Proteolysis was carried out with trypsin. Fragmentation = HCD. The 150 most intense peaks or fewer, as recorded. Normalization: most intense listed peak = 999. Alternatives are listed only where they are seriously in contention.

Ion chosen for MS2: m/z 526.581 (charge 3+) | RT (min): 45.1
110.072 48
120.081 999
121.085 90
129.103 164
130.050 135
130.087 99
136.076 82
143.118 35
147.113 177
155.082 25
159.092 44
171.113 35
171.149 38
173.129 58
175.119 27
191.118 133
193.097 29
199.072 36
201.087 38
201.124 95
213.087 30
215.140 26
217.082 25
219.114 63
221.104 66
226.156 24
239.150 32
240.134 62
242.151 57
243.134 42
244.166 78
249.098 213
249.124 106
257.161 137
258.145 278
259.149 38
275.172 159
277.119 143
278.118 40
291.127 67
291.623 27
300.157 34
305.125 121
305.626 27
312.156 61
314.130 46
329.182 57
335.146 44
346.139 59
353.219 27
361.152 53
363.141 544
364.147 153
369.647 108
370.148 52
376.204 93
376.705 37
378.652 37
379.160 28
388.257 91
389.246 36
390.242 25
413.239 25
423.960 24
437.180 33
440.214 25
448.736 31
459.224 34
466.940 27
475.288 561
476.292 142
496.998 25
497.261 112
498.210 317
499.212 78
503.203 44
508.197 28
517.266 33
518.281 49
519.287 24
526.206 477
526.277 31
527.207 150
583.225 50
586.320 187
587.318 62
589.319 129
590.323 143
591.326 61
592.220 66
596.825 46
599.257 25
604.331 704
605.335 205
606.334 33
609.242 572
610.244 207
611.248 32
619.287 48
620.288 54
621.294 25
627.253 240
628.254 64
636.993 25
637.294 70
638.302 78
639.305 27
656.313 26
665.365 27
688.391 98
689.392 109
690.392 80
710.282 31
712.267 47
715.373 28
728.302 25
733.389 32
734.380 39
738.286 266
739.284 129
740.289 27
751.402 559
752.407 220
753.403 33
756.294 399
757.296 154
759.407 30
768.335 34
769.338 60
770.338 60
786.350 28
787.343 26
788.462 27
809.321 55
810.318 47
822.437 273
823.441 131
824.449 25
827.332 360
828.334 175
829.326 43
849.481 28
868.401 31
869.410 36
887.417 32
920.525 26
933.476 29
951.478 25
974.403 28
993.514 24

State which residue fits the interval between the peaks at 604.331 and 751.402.
Gap 147.071: phenylalanine (F), residue mass 147.068.

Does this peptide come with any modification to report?
Yes, namely cyclisation to pyroglutamate on the N-terminus.

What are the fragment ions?
y1+ 147.113; y2+ 275.172; y3+ 388.257; y4+ 475.288; y5+ 604.331; y6+ 751.402; y6++ 376.204; y7+ 822.437; y8+ 951.478; b2+ 249.098; b3+ 363.141; b5+ 627.253; b5++ 314.130; b6+ 756.294; b6++ 378.652; b7+ 827.332; b8+ 974.403; y1-H2O+ 129.103; y1-NH3+ 130.087; y2-H2O+ 257.161; y2-NH3+ 258.145; y5-H2O+ 586.320; y6-H2O+ 733.389; y6-NH3+ 734.380; y8-H2O+ 933.476; y11-H2O++ 656.313; b4-H2O+ 508.197; b5-H2O+ 609.242; b5-H2O++ 305.125; b6-H2O+ 738.286; b6-H2O++ 369.647; b7-H2O+ 809.321; a2+ 221.104; a3+ 335.146; a5+ 599.257; a6+ 728.302; internal SL-CO 173.129; internal AF-CO 191.118; internal ES-H2O 199.072; internal EA 201.087; internal SL 201.124; internal ES 217.082; internal AF 219.114; internal LQ 242.151; internal FE-CO 249.124; internal FE 277.119; internal SLQ 329.182; internal NYT-H2O 361.152; internal NYT 379.160; immonium H 110.072; immonium F 120.081; immonium Y 136.076; immonium F iso1 121.085; y2-NH3+ iso1 259.149; b5-H2O++ iso1 305.626; b3+ iso1 364.147; b6-H2O++ iso1 370.148; y6++ iso1 376.705; y4+ iso1 476.292; y5+ iso1 605.335; y5+ iso2 606.334; b5-H2O+ iso1 610.244; b5-H2O+ iso2 611.248; b5+ iso1 628.254; b6-H2O+ iso1 739.284; b6-H2O+ iso2 740.289; y6+ iso1 752.407; b6+ iso1 757.296; b7-H2O+ iso1 810.318; y7+ iso1 823.441; y7+ iso2 824.449; b7+ iso1 828.334

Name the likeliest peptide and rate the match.
[-17.0265]-QHNYTEAFESLQK
Reliability: firm

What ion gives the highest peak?
The peak at m/z 120.081 comes from immonium F, that is, the immonium ion of phenylalanine.

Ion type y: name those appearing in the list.
y1, y2, y3, y4, y5, y6, y7 and y8.

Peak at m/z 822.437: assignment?
m/z 822.437 is y7+: the last 7 residues (AFESLQK), charge 1+.

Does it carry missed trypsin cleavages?
Count: 0.